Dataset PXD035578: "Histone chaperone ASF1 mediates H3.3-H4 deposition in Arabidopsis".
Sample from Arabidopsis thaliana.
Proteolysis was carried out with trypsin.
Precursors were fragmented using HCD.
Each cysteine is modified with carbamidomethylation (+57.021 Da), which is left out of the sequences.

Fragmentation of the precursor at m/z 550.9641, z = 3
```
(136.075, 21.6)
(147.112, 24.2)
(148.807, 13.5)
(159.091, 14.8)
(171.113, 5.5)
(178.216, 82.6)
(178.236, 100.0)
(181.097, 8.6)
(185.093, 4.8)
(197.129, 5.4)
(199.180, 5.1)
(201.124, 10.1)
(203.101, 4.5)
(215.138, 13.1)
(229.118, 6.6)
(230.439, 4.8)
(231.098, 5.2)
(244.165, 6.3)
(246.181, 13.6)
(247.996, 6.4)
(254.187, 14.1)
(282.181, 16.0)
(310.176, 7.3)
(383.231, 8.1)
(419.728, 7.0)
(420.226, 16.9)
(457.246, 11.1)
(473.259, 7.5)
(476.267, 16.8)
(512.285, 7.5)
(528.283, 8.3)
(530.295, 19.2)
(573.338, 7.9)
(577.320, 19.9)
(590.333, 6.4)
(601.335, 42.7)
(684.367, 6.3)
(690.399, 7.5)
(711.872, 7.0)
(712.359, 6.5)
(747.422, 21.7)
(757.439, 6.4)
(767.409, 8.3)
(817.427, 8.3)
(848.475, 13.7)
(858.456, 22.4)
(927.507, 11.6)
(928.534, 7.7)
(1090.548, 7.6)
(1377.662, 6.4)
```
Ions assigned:
| m/z | ion |
|---|---|
| 147.112 | y1 |
| 246.181 | y2 |
| 476.267 | y4 |
| 577.320 | y5 |
| 690.399 | y6 |
| 747.422 | y7 |
| 848.475 | y8 |
| 473.259 | y9(2+) |
| 927.507 | y9-H2O |
Top candidate: GMVVTFAPTGLTTEVK
Chance of being right: 99%
Also possible: nothing close
PTMs: none
Formula: C74H123N17O23S
Monoisotopic mass: 1649.8698 Da
Explained intensity: 19%
Backbone bonds with an ion: 8 of 15
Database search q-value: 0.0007
Measured neutral mass: 1649.870 Da
Order taken from the database: G1-A7, T13-E14